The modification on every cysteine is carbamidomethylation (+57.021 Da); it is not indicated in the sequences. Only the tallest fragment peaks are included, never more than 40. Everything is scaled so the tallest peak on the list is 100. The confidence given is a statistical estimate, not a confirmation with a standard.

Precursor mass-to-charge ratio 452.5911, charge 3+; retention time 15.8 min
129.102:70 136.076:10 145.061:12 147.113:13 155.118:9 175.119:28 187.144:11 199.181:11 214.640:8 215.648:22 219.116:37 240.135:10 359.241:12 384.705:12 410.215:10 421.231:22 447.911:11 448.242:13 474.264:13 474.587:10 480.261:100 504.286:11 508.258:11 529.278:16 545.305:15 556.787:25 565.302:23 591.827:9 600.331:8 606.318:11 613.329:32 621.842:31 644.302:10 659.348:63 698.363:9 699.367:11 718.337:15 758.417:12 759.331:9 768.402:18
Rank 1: ILGRPMEEVRR
Match probability: 0.99
Modified residues: none
Formula: C57H102N20O16S
Intensity explained: 23%
Neutral mass: 1354.751 Da
Fragment matches:
175.119 y1
215.648 y3²⁺
410.215 y6²⁺
565.302 y9²⁺
621.842 y10²⁺
556.787 y9-NH3²⁺
613.329 y10-NH3²⁺
199.181 a2
Another precursor seems to contribute: M[+15.9949]VNADLAR [z=2] - y3 359.241, y5 545.305, y6 659.348, y7 758.417

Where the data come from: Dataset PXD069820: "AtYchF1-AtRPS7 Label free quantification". This one is from Arabidopsis thaliana. Label-free proteomics of Arabidopsis seedlings overexpressing AtYchF1 or AtRPS7 in their respective knockdown mutant backgrounds. Lines expressing interaction-deficient mutant forms are included to assess the functional significance of the YchF1–RPS7 interaction, with Columbia wild type as a control. Sample details: material: whole seedlings; time: 11 days old. The sample was digested using trypsin. Tandem mass spectra were obtained on Orbitrap Fusion Lumos by means of HCD fragmentation.